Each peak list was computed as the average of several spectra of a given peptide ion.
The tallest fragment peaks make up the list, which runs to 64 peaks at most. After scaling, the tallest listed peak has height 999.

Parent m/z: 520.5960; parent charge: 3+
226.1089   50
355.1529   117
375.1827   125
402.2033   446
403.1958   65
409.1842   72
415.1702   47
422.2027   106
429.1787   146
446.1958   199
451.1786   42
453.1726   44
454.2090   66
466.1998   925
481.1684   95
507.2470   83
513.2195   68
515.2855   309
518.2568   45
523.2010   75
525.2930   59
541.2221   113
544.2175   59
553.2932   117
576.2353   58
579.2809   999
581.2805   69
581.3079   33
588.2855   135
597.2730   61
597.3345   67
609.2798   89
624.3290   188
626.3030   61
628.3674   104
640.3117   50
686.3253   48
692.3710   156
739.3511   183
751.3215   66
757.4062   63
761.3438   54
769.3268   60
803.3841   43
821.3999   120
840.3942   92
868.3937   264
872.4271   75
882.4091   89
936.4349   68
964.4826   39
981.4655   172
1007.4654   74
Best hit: VDLGPAADEIIGSM(+15.99)R (0.99)
Modified residues: oxidation on M14; Formula: C65H110N18O24S; Monoisotopic mass: 1558.7661 Da; Intensity explained: 69%
Labelled peaks:
* 355.1529 = PAAD internal
* 402.2033 = y7-H2O++
* 409.1842 = y3
* 466.1998 = y4
* 515.2855 = y5-CH4SO
* 525.2930 = a6
* 553.2932 = b6
* 579.2809 = y5
* 588.2855 = y11++
* 597.2730 = PAADEI internal
* 624.3290 = b7
* 628.3674 = y6-CH4SO
* 692.3710 = y6
* 739.3511 = b8
* 757.4062 = y7-CH4SO
* 803.3841 = y7-H2O
* 821.3999 = y7
* 840.3942 = a9
* 868.3937 = b9
* 872.4271 = y8-CH4SO
* 936.4349 = y8
* 981.4655 = b10
* 1007.4654 = y9

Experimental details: Taxonomy: Zea mays. Dissociation method: CID.